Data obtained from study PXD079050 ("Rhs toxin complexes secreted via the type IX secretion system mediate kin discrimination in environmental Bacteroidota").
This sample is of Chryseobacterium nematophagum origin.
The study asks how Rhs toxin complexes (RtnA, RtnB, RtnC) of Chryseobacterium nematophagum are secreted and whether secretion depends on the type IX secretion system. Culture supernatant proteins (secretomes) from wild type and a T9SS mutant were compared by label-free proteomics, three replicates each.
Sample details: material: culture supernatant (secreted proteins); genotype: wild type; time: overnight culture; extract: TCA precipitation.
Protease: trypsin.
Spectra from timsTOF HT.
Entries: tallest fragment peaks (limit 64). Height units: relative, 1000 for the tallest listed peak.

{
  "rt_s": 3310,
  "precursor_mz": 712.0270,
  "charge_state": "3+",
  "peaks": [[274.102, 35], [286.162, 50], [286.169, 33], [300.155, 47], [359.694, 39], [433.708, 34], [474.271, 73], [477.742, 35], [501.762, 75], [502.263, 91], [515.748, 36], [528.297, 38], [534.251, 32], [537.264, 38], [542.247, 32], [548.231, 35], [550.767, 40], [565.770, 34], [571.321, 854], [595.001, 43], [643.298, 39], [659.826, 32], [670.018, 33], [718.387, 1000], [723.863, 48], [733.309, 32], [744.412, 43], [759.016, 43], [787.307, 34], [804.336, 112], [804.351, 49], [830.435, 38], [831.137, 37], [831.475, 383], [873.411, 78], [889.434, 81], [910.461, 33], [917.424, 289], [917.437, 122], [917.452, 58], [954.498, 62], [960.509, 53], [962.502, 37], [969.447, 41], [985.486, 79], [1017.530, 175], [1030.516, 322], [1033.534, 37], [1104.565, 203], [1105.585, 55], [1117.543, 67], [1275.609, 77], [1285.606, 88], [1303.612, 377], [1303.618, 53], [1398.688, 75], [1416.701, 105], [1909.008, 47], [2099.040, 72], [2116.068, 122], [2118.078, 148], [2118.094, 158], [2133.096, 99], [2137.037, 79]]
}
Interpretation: AYGHNFNLLSGEIFPARLD (prob. 99%)
Formula: C98H144N26O28; Precursor mass error: -2.4 ppm; Share of listed intensity explained: 67%; Protein's organism: Chryseobacterium nematophagum; Measured neutral mass: 2133.059 Da; Termini: one end was not made by the enzyme; Residues the ladder does not order: A1-N7, A16-D19
Peak annotations: [(274.10, "internal SGE"), (286.16, "y_5^2"), (300.16, "internal GEI"), (359.69, "y_6^2"), (474.27, "y_4"), (550.77, "b_10-17^2"), (571.32, "y_5"), (643.30, "b_12-18^2"), (718.39, "y_6"), (787.31, "b_7-17"), (804.34, "b_7"), (831.48, "y_7"), (889.43, "a_8"), (917.42, "b_8"), (960.51, "y_8"), (1017.53, "y_9"), (1030.52, "b_9"), (1104.57, "y_10"), (1117.54, "b_10"), (1275.61, "a_12"), (1285.61, "b_12-18"), (1303.61, "b_12"), (1398.69, "b_13-18"), (1416.70, "b_13")]